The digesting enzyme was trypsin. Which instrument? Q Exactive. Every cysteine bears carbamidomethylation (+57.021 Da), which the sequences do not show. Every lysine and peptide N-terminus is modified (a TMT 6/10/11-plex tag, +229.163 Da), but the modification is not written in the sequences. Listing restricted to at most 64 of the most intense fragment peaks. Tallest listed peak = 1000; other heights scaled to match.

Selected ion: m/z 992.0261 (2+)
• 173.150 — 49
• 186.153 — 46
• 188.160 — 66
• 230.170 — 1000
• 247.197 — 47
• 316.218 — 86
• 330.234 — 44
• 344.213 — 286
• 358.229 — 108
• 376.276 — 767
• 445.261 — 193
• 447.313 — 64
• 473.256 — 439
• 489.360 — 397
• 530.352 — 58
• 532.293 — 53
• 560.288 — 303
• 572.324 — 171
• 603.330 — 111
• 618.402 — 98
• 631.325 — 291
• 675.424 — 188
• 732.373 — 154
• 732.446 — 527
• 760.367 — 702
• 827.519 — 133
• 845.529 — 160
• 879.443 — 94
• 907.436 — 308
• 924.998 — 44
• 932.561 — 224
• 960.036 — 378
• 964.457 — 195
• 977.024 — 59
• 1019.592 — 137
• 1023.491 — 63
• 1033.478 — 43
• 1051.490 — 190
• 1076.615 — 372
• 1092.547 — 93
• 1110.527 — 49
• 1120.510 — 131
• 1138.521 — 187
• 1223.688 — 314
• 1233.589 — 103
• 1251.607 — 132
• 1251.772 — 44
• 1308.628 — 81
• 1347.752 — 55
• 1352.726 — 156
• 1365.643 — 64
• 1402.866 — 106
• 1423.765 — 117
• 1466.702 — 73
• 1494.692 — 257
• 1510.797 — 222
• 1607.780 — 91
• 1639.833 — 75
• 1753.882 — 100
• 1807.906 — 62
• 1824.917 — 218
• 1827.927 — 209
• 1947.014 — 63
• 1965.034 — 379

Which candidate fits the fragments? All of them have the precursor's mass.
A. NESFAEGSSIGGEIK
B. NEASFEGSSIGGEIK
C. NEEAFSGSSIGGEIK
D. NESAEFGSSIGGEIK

Candidate D, NESAEFGSSIGGEIK. How many b and y ions does each candidate match? 25 for A, 25 for B, 22 for C and 28 for D.

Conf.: 99%
Fragment assignments: y1+ = 376.276; y2+ = 489.360; y3+ = 618.402; y4+ = 675.424; y5+ = 732.446; y6+ = 845.529; y7+ = 932.561; y8+ = 1019.592; y9+ = 1076.615; y10+ = 1223.688; y11+ = 1352.726; y12+ = 1423.765; y13+ = 1510.797; y14+ = 1639.833; b1+ = 344.213; b2+ = 473.256; b3+ = 560.288; b4+ = 631.325; b5+ = 760.367; b6+ = 907.436; b7+ = 964.457; b8+ = 1051.490; b9+ = 1138.521; b10+ = 1251.607; b11+ = 1308.628; b12+ = 1365.643; b13+ = 1494.692; b14+ = 1607.780; y6-H2O+ = 827.519; b8-H2O+ = 1033.478; b9-H2O+ = 1120.510; b10-H2O+ = 1233.589; a1+ = 316.218; a2+ = 445.261; a3+ = 532.293; a4+ = 603.330; a5+ = 732.373; a6+ = 879.443; a8+ = 1023.491; a9+ = 1110.527; a13+ = 1466.702; intact tag = 230.170